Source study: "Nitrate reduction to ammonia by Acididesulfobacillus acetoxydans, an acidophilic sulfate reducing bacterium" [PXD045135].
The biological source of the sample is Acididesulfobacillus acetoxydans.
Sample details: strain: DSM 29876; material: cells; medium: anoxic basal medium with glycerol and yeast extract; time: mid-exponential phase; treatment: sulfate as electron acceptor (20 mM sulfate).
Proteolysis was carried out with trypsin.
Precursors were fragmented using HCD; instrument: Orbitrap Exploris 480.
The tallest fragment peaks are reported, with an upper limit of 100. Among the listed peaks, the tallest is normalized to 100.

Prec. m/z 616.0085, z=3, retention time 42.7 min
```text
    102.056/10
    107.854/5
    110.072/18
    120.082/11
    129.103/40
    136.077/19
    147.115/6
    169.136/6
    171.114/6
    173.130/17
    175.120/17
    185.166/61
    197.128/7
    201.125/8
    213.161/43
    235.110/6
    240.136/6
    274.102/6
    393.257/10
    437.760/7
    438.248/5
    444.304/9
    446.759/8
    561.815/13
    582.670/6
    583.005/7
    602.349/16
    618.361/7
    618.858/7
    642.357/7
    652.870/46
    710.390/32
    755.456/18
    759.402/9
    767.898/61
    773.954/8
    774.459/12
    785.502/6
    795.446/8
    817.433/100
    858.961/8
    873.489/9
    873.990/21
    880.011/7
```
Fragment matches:
y1: 175.120
y3: 444.304
y6: 785.502
y6++: 393.257
y10++: 602.349
y11++: 652.870
y12++: 710.390
y13++: 767.898
y14++: 817.433
y15++: 873.990
b2: 213.161
y13-NH3++: 759.402
a2: 185.166
internal DTG: 274.102
imm(F): 120.082
Proposed sequence: VLVDDTGVFDILDRIR - confident
Mods: none
Calculated mass: 1844.9996 Da
Error: +2.2 ppm
Bonds covered: 9 of 15
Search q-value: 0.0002
Protein: Archaeal/vacuolar-type H+-ATPase subunit H (DEACI_0853, A0A8S0W506)
Taxon: Acididesulfobacillus acetoxydans
Order taken from the database: G7-D10, I11-D13, R14-I15